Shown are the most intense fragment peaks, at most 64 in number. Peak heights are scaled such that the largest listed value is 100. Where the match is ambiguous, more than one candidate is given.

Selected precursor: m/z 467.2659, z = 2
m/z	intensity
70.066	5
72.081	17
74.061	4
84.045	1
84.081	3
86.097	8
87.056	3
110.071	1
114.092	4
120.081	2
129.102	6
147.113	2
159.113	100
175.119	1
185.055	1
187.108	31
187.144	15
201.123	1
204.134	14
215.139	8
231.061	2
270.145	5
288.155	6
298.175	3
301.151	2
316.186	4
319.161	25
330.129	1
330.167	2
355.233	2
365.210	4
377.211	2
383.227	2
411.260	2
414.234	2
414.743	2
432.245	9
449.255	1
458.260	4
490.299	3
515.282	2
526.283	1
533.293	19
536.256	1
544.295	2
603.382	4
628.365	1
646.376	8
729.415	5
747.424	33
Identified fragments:
- immonium V, 72.081
- immonium T, 74.061
- immonium K-17, 84.081
- immonium L/I, 86.097
- y1-18, 129.102
- y1, 147.113
- a2, 159.113
- b2, 187.108
- int(TL-28), 187.144
- int(VT), 201.123
- y2, 204.134
- int(TL), 215.139
- b3-18, 270.145
- b3, 288.155
- int(TLT-18), 298.175
- y3-18, 301.151
- int(TLT), 316.186
- y3, 319.161
- int(TID), 330.167
- y7-18^2+, 365.210
- b4-18, 383.227
- y4-18, 414.234
- y8-18^2+, 414.743
- y4, 432.245
- parent-18^2+, 458.260
- y5-18, 515.282
- y5, 533.293
- y6-18, 628.365
- y6, 646.376
- y7-18, 729.415
- y7, 747.424
Candidates:
  SVTLTIDGK, probability 99%
Modified residues: none | Formula: C40H72N10O15 | Calculated mass: 932.5179 Da | Precursor error: -0.7 ppm | Bonds covered: 7 of 8 | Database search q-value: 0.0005 | Residues the ladder does not order: S1-V2
Likely also present: DDVLLTTR (2+, m/z 466.76): y1 175.119, b2 231.061, b3 330.129, y3 377.211, y4 490.299, y5 603.382

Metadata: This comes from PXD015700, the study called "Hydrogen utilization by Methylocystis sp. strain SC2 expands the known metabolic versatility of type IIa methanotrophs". Taxon: Methylocystis hydrogenophila. The sample: strain: SC2; material: cells. Proteins were digested with trypsin. The instrument was Q Exactive.